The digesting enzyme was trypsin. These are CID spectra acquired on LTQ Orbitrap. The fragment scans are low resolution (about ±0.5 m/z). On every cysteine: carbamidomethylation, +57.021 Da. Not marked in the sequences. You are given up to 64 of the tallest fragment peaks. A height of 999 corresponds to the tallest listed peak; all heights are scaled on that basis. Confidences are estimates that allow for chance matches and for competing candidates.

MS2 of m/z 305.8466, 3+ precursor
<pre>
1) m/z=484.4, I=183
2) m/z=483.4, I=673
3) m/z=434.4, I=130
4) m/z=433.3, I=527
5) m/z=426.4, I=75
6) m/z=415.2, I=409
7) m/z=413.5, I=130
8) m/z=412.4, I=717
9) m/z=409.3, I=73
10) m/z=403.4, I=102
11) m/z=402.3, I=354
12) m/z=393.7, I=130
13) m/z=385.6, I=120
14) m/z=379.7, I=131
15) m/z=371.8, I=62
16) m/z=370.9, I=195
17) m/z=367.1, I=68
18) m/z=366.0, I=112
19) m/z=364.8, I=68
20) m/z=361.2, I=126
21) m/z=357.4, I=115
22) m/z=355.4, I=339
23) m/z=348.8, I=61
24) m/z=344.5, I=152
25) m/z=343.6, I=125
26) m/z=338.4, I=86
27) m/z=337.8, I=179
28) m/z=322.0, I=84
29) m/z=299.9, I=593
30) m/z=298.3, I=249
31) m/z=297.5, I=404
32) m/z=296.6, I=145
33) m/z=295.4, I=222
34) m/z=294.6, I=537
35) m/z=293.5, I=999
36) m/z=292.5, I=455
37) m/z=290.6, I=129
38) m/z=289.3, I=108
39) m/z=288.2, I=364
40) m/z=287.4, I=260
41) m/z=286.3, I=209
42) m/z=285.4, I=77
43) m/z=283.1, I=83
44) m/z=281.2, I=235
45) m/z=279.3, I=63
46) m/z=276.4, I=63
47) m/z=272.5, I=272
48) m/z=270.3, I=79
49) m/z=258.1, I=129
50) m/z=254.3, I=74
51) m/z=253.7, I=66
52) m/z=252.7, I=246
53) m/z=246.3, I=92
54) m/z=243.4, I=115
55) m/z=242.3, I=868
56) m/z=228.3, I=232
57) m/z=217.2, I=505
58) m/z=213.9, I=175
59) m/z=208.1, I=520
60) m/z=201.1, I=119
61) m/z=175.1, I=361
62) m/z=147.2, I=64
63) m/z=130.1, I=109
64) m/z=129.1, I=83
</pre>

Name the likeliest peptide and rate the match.
KLLGAEER
Posterior probability: 95%

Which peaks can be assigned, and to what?
175.1,y1
242.3,b2 or b5++
252.7,y4++
281.2,y5++
299.9,prec-H2O+++
337.8,y6++
355.4,b3
412.4,b4
413.5,b4 isotope
433.3,y3
434.4,y3 isotope
483.4,b5
484.4,b5 isotope

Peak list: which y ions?
y1, y3, y4, y5 and y6.

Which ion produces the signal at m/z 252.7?
The peak at m/z 252.7 belongs to y4++, i.e. the last 4 residues (AEER), charge 2+.

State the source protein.
Septin-4 (Septin4, P28661), residues 174 to 181.

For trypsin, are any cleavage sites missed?
1, on the C-terminal side of K1.